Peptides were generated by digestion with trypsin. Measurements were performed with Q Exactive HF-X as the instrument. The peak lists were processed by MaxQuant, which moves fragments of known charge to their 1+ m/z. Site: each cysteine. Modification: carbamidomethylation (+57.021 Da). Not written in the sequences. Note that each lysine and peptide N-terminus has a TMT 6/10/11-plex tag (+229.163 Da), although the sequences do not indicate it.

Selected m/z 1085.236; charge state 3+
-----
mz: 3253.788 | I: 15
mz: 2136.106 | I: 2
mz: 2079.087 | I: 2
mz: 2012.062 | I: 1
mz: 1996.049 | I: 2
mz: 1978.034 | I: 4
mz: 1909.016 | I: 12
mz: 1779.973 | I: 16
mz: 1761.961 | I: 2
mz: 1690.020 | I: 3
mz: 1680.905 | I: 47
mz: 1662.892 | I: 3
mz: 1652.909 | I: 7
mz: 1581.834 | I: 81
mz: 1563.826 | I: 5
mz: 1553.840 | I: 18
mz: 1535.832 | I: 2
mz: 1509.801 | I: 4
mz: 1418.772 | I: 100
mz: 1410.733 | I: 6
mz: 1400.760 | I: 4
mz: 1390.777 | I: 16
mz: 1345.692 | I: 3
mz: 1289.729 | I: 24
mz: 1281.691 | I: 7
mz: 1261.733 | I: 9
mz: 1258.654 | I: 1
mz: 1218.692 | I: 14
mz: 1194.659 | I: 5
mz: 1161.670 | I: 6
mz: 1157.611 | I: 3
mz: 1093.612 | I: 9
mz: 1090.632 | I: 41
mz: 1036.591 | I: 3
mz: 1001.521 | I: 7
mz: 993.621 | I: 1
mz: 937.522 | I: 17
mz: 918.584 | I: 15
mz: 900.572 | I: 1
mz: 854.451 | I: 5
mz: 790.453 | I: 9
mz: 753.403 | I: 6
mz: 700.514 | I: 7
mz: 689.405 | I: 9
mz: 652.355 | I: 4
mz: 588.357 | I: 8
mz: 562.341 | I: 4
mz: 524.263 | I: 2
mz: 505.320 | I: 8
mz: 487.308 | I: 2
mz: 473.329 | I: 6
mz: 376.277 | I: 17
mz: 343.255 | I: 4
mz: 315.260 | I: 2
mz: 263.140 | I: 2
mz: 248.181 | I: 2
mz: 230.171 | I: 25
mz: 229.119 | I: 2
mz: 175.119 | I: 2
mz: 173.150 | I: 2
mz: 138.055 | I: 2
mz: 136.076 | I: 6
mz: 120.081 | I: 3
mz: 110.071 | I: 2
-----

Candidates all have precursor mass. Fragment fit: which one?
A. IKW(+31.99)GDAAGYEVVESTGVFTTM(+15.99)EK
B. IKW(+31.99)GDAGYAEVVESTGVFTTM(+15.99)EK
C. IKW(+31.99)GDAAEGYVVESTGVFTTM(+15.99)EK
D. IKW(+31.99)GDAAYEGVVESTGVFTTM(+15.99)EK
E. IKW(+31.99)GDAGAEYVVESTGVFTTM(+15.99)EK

IKW(+31.99)GDAGAEYVVESTGVFTTM(+15.99)EK, choice E.

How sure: fairly high, 90%
Matched peaks:
y1	376.277
y2	505.320
y3	652.355
y4	753.403
y5	854.451
y6	1001.521
y8	1157.611
y9	1258.654
y10	1345.692
b1	343.255
b2	700.514
b3	918.584
b5	1090.632
b6	1161.670
b7	1218.692
b8	1289.729
b9	1418.772
b10	1581.834
b11	1680.905
b12	1779.973
b13	1909.016
b14	1996.049
y2-H2O	487.308
y3-CH4SO	588.357
y4-CH4SO	689.405
y5-CH4SO	790.453
y6-CH4SO	937.522
y7-CH4SO	1036.591
y8-CH4SO	1093.612
y9-CH4SO	1194.659
y10-CH4SO	1281.691
y11-CH4SO	1410.733
y12-CH4SO	1509.801
b3-H2O	900.572
b9-H2O	1400.760
b10-H2O	1563.826
b11-H2O	1662.892
b12-H2O	1761.961
b14-H2O	1978.034
b15-H2O	2079.087
b16-H2O	2136.106
a1	315.260
a8	1261.733
a9	1390.777
a10	1553.840
a11	1652.909
int VE	229.119
int YV	263.140
Imm-F	120.081
Imm-Y	136.076
tag ion	230.171